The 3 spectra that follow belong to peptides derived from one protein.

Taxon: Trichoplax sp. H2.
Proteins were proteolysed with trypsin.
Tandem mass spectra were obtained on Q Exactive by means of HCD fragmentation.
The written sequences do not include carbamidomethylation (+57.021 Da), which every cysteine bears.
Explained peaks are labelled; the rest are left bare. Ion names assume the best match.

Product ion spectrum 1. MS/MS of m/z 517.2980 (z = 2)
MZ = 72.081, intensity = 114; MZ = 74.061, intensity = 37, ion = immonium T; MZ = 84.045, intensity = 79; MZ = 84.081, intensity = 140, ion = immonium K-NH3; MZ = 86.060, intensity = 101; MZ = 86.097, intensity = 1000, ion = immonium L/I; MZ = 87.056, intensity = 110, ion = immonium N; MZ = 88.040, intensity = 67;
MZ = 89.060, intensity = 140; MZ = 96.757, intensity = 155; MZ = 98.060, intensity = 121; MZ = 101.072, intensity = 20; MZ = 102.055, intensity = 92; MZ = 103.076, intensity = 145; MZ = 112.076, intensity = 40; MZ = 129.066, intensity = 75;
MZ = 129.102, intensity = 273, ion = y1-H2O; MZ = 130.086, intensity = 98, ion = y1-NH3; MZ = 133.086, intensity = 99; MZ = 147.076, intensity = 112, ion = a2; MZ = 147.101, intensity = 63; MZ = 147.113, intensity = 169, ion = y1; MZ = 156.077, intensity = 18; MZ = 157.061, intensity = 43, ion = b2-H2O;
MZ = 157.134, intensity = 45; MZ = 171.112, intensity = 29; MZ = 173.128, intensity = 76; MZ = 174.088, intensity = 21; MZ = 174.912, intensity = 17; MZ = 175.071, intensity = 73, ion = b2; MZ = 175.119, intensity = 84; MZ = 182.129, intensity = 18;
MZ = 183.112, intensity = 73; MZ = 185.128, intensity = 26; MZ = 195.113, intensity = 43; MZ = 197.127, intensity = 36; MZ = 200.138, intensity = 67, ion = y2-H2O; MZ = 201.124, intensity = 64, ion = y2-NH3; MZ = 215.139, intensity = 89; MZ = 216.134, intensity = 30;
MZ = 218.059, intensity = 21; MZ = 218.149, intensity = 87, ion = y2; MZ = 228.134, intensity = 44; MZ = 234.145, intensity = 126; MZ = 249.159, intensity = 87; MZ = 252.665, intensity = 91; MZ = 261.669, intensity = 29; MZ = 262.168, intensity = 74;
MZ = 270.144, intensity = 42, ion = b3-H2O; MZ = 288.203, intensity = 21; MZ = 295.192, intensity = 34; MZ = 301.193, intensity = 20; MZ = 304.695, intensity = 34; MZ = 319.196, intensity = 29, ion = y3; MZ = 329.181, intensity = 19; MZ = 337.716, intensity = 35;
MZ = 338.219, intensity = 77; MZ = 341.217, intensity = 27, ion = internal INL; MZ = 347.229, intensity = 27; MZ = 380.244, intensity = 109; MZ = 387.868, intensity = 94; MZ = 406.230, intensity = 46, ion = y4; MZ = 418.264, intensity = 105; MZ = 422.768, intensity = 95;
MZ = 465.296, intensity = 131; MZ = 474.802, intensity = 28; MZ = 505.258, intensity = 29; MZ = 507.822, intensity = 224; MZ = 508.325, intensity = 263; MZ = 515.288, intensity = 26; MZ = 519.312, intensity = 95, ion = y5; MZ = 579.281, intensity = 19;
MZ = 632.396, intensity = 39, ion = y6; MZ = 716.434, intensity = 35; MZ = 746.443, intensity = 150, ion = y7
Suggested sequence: SSINLLSTAK (almost certain)

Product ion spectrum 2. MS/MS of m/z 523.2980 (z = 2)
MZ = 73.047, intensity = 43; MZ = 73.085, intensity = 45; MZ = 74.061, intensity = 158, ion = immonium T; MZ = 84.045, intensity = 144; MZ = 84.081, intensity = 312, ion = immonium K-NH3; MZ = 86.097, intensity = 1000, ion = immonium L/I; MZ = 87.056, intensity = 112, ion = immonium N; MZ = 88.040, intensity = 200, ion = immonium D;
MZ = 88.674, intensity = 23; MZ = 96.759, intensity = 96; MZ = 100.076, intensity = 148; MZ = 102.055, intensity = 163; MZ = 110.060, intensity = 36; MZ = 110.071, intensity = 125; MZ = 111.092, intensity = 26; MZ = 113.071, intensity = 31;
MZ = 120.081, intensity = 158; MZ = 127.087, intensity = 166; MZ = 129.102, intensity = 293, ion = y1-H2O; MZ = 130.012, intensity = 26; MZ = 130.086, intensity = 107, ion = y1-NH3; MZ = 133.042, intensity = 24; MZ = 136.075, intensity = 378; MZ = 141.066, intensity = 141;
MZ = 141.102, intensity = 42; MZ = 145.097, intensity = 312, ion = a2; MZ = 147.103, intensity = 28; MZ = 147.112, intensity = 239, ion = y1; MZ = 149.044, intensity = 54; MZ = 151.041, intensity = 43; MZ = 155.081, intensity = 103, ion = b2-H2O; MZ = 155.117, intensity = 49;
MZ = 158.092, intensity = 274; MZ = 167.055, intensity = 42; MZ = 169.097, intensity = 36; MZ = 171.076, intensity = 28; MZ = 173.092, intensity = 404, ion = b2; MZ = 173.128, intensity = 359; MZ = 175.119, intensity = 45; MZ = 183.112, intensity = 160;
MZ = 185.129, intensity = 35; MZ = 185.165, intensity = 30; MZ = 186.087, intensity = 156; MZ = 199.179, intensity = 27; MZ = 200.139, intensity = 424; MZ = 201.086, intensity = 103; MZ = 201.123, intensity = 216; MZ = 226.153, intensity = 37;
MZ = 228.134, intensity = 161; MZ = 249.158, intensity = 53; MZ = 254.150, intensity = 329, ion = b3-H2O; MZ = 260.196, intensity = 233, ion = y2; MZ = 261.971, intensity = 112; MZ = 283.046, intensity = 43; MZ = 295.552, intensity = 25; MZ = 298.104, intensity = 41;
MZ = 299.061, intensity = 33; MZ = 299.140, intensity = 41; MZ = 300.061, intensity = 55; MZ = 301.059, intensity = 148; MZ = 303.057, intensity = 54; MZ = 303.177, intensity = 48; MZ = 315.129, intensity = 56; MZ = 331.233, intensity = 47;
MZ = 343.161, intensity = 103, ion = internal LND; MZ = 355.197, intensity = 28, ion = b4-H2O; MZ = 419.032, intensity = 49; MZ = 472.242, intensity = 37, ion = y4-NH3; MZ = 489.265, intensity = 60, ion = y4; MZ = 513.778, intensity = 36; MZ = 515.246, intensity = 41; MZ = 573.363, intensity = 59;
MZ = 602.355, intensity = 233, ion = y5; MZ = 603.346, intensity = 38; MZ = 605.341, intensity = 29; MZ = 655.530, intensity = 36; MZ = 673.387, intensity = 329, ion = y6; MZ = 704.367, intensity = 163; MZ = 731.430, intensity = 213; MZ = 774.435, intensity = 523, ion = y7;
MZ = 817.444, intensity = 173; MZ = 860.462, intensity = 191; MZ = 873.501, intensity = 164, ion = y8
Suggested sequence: ATVTALNDLK (almost certain)

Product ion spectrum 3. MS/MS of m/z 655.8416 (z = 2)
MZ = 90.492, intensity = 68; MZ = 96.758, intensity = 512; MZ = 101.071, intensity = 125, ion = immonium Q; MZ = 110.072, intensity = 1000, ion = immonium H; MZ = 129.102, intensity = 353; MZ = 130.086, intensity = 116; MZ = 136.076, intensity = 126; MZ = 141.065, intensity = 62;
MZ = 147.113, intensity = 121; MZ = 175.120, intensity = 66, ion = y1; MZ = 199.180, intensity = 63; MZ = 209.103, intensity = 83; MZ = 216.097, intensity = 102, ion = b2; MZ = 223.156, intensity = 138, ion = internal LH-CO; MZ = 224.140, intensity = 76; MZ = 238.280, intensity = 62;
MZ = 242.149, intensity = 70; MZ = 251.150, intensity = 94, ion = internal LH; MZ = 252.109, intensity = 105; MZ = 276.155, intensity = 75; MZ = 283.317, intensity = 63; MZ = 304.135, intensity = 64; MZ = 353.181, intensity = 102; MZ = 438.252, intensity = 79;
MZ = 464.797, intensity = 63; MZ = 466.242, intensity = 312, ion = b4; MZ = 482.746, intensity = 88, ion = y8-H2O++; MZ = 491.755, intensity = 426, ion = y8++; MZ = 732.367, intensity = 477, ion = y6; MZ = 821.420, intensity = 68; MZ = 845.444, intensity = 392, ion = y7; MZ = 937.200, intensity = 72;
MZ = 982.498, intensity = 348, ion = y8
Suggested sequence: NTLHISQENVR (highly likely)

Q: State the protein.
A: FERM domain-containing protein (TRIADDRAFT_19795, B3RHY4, Trichoplax adhaerens).